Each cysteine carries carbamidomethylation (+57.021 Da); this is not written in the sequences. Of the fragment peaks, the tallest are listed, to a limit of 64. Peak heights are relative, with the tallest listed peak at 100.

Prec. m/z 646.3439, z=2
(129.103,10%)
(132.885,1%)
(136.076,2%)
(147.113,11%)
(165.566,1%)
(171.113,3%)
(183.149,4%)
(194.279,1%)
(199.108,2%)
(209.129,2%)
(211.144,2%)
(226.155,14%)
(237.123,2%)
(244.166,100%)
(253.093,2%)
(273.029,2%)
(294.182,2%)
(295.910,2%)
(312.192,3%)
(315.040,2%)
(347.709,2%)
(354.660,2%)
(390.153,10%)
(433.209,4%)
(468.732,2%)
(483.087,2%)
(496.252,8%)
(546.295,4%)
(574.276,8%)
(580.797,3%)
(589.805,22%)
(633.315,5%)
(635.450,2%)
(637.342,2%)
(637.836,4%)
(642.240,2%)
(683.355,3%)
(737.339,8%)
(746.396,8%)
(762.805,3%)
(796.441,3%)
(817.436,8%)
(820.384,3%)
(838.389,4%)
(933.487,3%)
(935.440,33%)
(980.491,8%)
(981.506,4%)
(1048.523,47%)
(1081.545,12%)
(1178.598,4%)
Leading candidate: IPTYALHHDPK (almost certain)
Mods: none; Chemical formula: C60H90N16O16; Precursor error: +0.9 ppm; Bond coverage: 9 of 10; From protein: Cytochrome P450 3A5 (CYP3A5, P20815); Residues: 396-406; Species: Homo sapiens; Measured neutral mass: 1290.673 Da; Order not shown by the fragments: H8-D9
Marked peaks:
(129.103,10%) y1-H2O
(132.885,1%) unknown
(136.076,2%) Imm-Y
(147.113,11%) y1
(165.566,1%) unknown
(171.113,3%) internal PT-CO
(183.149,4%) a2
(194.279,1%) unknown
(199.108,2%) internal PT
(209.129,2%) unknown
(211.144,2%) b2
(226.155,14%) y2-H2O
(237.123,2%) unknown
(244.166,100%) y2
(253.093,2%) internal HD
(273.029,2%) unknown
(294.182,2%) b3-H2O
(295.910,2%) unknown
(312.192,3%) b3
(315.040,2%) unknown
(347.709,2%) unknown
(354.660,2%) unknown
(390.153,10%) internal HHD
(433.209,4%) internal PTYA
(468.732,2%) unknown
(483.087,2%) unknown
(496.252,8%) y4
(546.295,4%) b5
(574.276,8%) unknown
(580.797,3%) y10-H2O++
(589.805,22%) y10++
(633.315,5%) y5
(635.450,2%) unknown
(637.342,2%) parent-H2O++
(637.836,4%) parent-NH3++
(642.240,2%) unknown
(683.355,3%) internal PTYALH
(737.339,8%) unknown
(746.396,8%) y6
(762.805,3%) unknown
(796.441,3%) b7
(817.436,8%) y7
(820.384,3%) unknown
(838.389,4%) unknown
(933.487,3%) unknown
(935.440,33%) unknown
(980.491,8%) y8
(981.506,4%) unknown
(1048.523,47%) b9
(1081.545,12%) y9
(1178.598,4%) y10

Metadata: Sampled organism(s): Homo sapiens. The peptide ions were fragmented by HCD.